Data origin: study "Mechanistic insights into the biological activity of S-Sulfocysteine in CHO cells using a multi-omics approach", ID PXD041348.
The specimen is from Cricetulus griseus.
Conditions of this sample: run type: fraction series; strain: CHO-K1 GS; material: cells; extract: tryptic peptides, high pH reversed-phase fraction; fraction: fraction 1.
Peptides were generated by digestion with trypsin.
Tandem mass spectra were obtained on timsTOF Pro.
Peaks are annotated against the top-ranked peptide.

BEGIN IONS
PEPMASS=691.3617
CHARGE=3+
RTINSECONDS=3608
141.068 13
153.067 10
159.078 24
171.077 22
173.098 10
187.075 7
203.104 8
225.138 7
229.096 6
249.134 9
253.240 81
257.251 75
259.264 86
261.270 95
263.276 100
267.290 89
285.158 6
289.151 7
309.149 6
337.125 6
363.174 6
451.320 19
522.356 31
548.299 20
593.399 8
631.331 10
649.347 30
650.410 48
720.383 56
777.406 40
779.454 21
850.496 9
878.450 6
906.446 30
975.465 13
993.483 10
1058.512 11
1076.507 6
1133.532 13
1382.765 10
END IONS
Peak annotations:
b_5	720.383
y_4	650.410
b_6	777.406
y_2	522.356
b_7	906.446
b_4	649.347
y_5	779.454
b_3	548.299
y_1	451.320
b_8-H2O	975.465
b_10-H2O	1133.532
b_4-H2O	631.331
b_8	993.483
y_6	850.496
y_3	593.399
b_9-H2O	1076.507
a_7	878.450
Likeliest peptide: (+304.21)-AGDTAGESTGAAEGAAK(+304.21) (0.99)
Modifications: a TMTpro tag on the N-terminus and a TMTpro tag on K17; Formula: C73[13C]14H144N20[15N]4O33; Calculated monoisotopic mass: 2071.0679 Da; Intensity explained: 35%; Backbone bonds with an ion: 12 of 16; Protein: Brain abundant, membrane attached signal protein 1 (LOC113833947, A0A8C2LTY0); Organism: Cricetulus griseus; Measured neutral mass: 2071.063 Da; Order not fixed by the main ion series: A1-D3, T9-A11